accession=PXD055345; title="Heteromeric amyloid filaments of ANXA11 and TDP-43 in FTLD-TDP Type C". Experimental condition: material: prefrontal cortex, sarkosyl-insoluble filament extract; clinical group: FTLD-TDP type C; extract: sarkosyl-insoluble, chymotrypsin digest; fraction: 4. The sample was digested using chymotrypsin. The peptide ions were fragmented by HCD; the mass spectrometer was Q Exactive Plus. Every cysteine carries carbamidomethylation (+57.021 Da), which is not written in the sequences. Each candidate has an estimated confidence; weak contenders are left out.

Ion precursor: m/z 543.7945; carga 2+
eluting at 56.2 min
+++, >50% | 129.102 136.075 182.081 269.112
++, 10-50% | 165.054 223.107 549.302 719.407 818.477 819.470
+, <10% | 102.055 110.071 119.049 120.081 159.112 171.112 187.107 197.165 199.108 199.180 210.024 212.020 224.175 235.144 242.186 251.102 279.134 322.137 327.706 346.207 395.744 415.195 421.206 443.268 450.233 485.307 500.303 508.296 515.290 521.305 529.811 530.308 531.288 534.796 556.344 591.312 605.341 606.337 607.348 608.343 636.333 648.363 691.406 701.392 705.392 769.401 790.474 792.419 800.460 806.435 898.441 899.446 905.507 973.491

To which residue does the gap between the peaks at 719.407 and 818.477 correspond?
The observed gap, 99.070, agrees with the residue mass of valine (V), 99.068.

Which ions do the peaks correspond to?
y1 (182.081); y2 (269.112); y9 (973.491); b2 (171.112); b5 (485.307); b6 (556.344); b7 (719.407); b8 (818.477); b9 (905.507); y2-18 (251.102); y8-17 (899.446); y8-17^2+ (450.233); b7-18 (701.392); b8-18 (800.460); a3 (242.186); VS-28 internal (159.112); VS internal (187.107); SAY internal (322.137); SAYV internal (421.206); imm Y (136.075)

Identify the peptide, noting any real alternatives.
IGVKSAYVSY
Certainty: very high

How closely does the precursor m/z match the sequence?
The deviation from the calculated m/z of 543.7951 is -1.2 ppm.